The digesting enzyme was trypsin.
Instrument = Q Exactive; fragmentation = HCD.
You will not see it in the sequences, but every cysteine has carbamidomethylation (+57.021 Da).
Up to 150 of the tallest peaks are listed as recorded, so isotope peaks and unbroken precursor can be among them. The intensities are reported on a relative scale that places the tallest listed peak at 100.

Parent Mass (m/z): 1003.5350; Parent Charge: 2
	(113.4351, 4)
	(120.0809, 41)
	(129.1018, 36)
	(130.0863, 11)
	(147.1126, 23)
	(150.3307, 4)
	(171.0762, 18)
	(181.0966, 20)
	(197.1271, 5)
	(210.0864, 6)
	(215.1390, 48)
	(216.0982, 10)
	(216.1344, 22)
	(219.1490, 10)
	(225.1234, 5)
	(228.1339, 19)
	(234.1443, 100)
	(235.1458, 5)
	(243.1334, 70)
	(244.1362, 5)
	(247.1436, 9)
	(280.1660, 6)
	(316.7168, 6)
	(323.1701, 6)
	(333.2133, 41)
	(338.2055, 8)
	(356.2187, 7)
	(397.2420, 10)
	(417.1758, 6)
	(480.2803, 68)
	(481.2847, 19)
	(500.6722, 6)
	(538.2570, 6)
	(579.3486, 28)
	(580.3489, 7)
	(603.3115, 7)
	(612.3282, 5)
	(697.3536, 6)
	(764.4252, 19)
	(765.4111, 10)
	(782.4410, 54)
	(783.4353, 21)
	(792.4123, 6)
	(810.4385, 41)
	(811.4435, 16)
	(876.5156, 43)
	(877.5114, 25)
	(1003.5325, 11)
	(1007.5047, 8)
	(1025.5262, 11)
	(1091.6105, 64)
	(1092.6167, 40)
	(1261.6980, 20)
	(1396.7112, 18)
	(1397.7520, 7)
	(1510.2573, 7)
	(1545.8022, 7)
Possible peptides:
* ELLNSMNISQPTVVFVSK, near certain
Theoretical neutral mass: 2005.0554 Da
Bonds covered: 9 of 17
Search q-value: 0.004
Ion assignments: 147.1126 [y1+] | 234.1443 [y2+] | 333.2133 [y3+] | 480.2803 [y4+] | 579.3486 [y5+] | 876.5156 [y8+] | 1091.6105 [y10+] | 243.1334 [b2+] | 356.2187 [b3+] | 129.1018 [y1-H2O+] | 130.0863 [y1-NH3+] | 216.1344 [y2-H2O+] | 225.1234 [b2-H2O+] | 338.2055 [b3-H2O+] | 215.1390 [a2+] | 1003.5325 [p++] | 216.0982 [internal-SQ] | 219.1490 [internal-VF-CO] | 228.1339 [internal-LN] | 247.1436 [internal-VF] | 397.2420 [internal-PTVV] | 120.0809 [F immonium] | 235.1458 [y2+ isotope] | 244.1362 [b2+ isotope] | 481.2847 [y4+ isotope] | 580.3489 [y5+ isotope] | 877.5114 [y8+ isotope] | 1092.6167 [y10+ isotope]